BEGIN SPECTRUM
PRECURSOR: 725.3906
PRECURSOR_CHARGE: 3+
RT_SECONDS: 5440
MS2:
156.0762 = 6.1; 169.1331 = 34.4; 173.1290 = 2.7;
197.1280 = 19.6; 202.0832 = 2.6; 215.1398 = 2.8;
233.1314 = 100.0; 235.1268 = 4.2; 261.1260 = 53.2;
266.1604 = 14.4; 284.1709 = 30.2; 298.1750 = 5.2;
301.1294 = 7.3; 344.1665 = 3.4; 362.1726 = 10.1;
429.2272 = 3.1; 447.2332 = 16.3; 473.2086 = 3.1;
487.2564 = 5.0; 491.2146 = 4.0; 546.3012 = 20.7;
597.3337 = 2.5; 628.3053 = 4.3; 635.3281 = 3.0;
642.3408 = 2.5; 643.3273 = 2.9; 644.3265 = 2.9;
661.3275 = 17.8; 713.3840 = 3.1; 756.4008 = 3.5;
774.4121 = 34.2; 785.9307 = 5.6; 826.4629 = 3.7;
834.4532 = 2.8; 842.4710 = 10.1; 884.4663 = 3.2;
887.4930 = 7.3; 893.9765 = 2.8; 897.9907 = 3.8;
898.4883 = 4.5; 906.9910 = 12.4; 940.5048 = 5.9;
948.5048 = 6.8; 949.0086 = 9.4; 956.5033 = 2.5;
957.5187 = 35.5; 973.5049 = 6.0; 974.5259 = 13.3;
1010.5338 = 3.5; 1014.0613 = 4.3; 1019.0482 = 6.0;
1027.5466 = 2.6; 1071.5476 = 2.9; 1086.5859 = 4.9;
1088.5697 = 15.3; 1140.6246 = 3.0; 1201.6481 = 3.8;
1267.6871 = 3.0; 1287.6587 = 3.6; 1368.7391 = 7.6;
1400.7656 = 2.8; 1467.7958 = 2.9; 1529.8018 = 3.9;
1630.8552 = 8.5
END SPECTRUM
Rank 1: [+57.0215]-MLTELEKALNSIIDVYHK (0.40) / M[+57.0215]LTELEKALNSIIDVYHK (0.20)
Observed mass: 2173.150 Da
Fragment matches, taking the likeliest candidate: 284.1709 (y2) | 447.2332 (y3) | 546.3012 (y4) | 661.3275 (y5) | 774.4121 (y6) | 887.4930 (y7) | 974.5259 (y8) | 1088.5697 (y9) | 1201.6481 (y10) | 973.5049 (b8) | 487.2564 (b8++) | 1086.5859 (b9) | 1287.6587 (b11) | 644.3265 (b11++) | 266.1604 (y2-H2O) | 756.4008 (y6-H2O) | 956.5033 (y8-H2O) | 1071.5476 (y9-NH3) | 635.3281 (b11-H2O++)

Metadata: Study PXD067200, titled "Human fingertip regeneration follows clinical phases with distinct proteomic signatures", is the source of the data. Material from Homo sapiens was analysed. Human fingertip amputations were treated with a silicone finger cap with a reservoir from which wound fluid was collected at regular intervals during regeneration. Wound fluid proteomes were profiled by gel-based LC-MS/MS to characterize four clinically defined regeneration phases (coagulation, hypergranulation, proliferation, epithelialization). Each wound fluid sample was separated on a gel and cut into several regions that were measured separately. Sample details: material: wound fluid; clinical group: fingertip amputation wound; treatment: silicone finger cap. The protease used was trypsin. Spectra were acquired on Q Exactive HF.